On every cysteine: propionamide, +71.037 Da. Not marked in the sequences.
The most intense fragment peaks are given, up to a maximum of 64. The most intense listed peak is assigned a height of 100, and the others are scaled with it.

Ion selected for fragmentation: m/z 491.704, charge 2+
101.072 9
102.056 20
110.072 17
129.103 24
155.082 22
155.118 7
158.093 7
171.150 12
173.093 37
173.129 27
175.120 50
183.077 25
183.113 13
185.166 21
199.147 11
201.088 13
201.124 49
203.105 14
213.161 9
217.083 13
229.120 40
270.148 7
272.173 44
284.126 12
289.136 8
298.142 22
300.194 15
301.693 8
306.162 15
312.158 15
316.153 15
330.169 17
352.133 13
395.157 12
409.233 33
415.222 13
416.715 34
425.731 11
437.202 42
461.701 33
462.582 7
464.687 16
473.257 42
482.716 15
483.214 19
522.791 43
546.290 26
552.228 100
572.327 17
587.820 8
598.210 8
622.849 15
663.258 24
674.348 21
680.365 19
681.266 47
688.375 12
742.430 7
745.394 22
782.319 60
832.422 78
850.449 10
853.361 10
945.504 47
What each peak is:
* 175.12 = y1+
* 306.16 = y2+
* 437.20 = y3+
* 552.23 = y4+
* 681.27 = y5+
* 782.32 = y6+
* 853.36 = y7+
* 201.09 = b2+
* 158.09 = y1-NH3+
* 289.14 = y2-NH3+
* 663.26 = y5-H2O+
* 183.08 = b2-H2O+
* 284.13 = b3-H2O+
* 102.06 = a1+
* 173.09 = a2+
Potential peptides: {"EATEDMMR": 0.99}
Molecular formula: C37H63N11O16S2
Monoisotopic mass: 981.3896 Da
Explained intensity: 32%
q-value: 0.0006
Source protein: Magnesium transporter MgtE (SAMN02745219_00046, A0A1M6A7Z6)
Observed mass: 981.393 Da
Residues the ladder does not order: none
Likely co-fragmented peptide: IDTVVISAQHHPR, charge 3, m/z 491.61; its peaks: b2+ 229.12, y2+ 272.17, b3+ 330.17, y3+ 409.23, y4+ 546.29, y5+ 674.35, y6+ 745.39, y7+ 832.42, y8+ 945.50

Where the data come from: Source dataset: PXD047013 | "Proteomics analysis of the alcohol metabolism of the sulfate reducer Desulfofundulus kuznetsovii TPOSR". Taxonomy: Desulfofundulus sp. TPOSR. Cell pellets sonicated in Tris-HCl, reduced (DTT), denatured (urea), alkylated (acrylamide), protein aggregation capture on magnetic beads, trypsin digestion, C8 cleanup; nanoLC C18 50 min gradient, Orbitrap Exploris 480 MS/MS, label-free quantification. Peptides were generated by digestion with trypsin. Note that the data were acquired on Orbitrap Exploris 480 with HCD fragmentation.